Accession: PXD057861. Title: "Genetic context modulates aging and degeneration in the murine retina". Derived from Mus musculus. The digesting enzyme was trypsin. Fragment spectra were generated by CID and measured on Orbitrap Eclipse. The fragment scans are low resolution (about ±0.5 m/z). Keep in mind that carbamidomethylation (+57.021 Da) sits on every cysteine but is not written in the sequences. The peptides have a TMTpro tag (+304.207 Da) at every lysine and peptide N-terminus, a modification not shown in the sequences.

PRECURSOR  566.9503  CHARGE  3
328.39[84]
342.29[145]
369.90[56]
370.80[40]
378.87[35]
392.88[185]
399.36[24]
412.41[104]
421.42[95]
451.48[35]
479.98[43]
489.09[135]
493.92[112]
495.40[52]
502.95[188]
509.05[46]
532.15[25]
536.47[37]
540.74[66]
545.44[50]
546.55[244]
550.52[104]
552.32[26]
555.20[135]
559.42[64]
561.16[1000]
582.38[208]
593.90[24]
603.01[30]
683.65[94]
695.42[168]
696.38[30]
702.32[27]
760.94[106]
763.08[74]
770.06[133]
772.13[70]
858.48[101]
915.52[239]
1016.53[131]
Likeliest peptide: LAGHTGYLSCCR (prob. 99%)
Molecular formula: C65[13C]7H116N20[15N]2O21S2
Calculated monoisotopic mass: 1697.8302 Da
Cleavages seen: 8 of 11
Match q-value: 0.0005
Source protein: Guanine nucleotide-binding protein G(I)/G(S)/G(T) subunit beta-1 (Gnb1, P62874)
Position in protein: 139-150
Identified fragments:
328.39[84] "n/a"
342.29[145] "b4 2+"
369.90[56] "n/a"
370.80[40] "n/a"
378.87[35] "n/a"
392.88[185] "b5 2+"
399.36[24] "n/a"
412.41[104] "b6-H2O 2+"
421.42[95] "n/a"
451.48[35] "n/a"
479.98[43] "n/a"
489.09[135] "n/a"
493.92[112] "b7-H2O 2+"
495.40[52] "y3"
502.95[188] "b7 2+"
509.05[46] "y8 2+"
532.15[25] "n/a"
536.47[37] "n/a"
540.74[66] "n/a"
545.44[50] "n/a"
546.55[244] "b3"
550.52[104] "b8-H2O 2+"
552.32[26] "n/a"
555.20[135] "n/a"
559.42[64] "b8 2+"
561.16[1000] "parent-H2O 3+"
582.38[208] "y4"
593.90[24] "b9-H2O 2+"
603.01[30] "b9 2+"
683.65[94] "n/a"
695.42[168] "y5"
696.38[30] "y5 isotope"
702.32[27] "n/a"
760.94[106] "n/a"
763.08[74] "b11 2+"
770.06[133] "n/a"
772.13[70] "n/a"
858.48[101] "y6"
915.52[239] "y7"
1016.53[131] "y8"